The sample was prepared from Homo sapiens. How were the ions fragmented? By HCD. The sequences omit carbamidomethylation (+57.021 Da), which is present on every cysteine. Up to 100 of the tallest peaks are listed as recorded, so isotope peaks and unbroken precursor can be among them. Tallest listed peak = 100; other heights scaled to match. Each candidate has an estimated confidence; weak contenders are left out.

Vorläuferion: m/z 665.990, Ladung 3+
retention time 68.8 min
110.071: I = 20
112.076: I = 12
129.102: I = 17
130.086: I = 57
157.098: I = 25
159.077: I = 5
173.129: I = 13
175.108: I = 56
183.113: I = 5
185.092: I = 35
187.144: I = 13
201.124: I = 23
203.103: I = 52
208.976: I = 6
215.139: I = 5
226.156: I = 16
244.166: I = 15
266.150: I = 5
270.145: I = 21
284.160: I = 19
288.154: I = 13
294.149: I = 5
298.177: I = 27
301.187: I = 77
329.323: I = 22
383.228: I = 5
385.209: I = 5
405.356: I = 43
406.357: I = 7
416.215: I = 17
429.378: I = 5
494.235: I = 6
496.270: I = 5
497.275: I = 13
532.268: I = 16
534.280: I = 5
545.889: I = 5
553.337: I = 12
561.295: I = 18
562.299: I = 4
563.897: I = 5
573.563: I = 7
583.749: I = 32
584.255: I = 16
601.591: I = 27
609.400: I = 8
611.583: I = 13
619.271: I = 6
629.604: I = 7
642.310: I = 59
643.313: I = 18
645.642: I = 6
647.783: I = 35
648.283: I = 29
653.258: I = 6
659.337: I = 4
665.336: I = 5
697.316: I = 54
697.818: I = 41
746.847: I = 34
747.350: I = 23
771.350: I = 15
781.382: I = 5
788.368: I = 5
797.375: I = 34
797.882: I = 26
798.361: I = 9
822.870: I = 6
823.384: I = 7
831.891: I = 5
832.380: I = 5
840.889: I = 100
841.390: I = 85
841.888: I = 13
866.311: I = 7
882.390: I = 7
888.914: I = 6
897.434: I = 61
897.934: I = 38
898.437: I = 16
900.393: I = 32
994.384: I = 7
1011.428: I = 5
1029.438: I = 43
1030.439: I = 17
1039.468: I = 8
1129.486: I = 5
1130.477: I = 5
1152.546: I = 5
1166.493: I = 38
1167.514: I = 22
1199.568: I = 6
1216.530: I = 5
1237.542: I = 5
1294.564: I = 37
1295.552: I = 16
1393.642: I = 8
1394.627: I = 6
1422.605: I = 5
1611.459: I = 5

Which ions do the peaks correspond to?
y2 +PK at 244.166, y3 +G at 301.187, y4 +D at 416.215, y6 +PE at 642.310, y7 +E at 771.350, y8 +E at 900.393, y9 +E at 1029.438, y10 +H at 1166.493, y10²⁺ at 583.749, y11 +A at 1237.542, y11²⁺ at 619.271, y12 +G at 1294.564, y12²⁺ at 647.783, y13²⁺ +V at 697.316, y14²⁺ +V at 746.847, y15²⁺ +T at 797.375, y16²⁺ +S at 840.889, y17²⁺ +I at 897.434, b2 +TT at 203.103, y1-H2O at 129.102, y1-NH3 at 130.086, y2-H2O at 226.156, y3-NH3 at 284.160, y8-H2O at 882.390, y9-H2O at 1011.428, y15-H2O²⁺ at 788.368, y16-H2O²⁺ at 831.891, y16-NH3²⁺ at 832.380, y17-NH3²⁺ at 888.914, b2-H2O at 185.092, b3-H2O at 298.177, b4-H2O at 385.209, a2 at 175.108, int(VG) at 157.098, int(IS-CO) at 173.129, int(IS-H2O) at 183.113, int(TI-CO) at 187.144, int(IS) at 201.124, int(TI) at 215.139, int(STV-H2O) at 270.145, int(STV) at 288.154, imm. H at 110.071, y10²⁺ isotope at 584.255, y6 isotope at 643.313, y12²⁺ isotope at 648.283, y13²⁺ isotope at 697.818, y14²⁺ isotope at 747.350, y15²⁺ isotope at 797.882, y16²⁺ isotope at 841.390, y16²⁺ 2nd isotope at 841.888, y17²⁺ isotope at 897.934, y17²⁺ 2nd isotope at 898.437, y9 isotope at 1030.439

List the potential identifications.
TTISTVVGAHEEEPEDGPK (99%)